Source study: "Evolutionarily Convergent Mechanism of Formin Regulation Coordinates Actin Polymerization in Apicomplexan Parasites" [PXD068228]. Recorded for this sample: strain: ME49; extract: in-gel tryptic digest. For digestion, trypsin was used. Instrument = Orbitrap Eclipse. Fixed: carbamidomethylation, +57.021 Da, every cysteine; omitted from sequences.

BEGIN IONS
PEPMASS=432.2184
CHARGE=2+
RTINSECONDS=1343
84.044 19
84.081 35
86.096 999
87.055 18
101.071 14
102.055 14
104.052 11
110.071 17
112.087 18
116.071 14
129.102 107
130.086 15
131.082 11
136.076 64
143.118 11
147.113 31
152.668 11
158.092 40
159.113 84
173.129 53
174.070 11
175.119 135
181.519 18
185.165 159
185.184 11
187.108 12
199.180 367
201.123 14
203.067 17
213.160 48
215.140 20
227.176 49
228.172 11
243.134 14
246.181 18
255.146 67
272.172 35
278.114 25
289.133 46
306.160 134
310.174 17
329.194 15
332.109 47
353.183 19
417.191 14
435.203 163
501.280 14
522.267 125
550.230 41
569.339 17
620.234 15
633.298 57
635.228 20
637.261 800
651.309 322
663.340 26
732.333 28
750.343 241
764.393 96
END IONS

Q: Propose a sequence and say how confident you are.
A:
- IISDEMR (99%)

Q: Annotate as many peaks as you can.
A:
immonium E-H2O 84.04
immonium L/I 86.10
immonium E 102.06
immonium M 104.05
immonium R-NH3 112.09
y1-NH3 158.09
IS-CO internal 173.13
y1 175.12
a2 199.18
IS internal 201.12
SD internal 203.07
b2 227.18
y2-NH3 289.13
y2 306.16
SDE internal 332.11
y3-H2O 417.19
y3 435.20
y4 550.23
y5-NH3 620.23
y5 637.26
y6-H2O 732.33
y6 750.34

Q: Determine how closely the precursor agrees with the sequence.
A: Computed m/z 432.2182, giving +0.5 ppm error.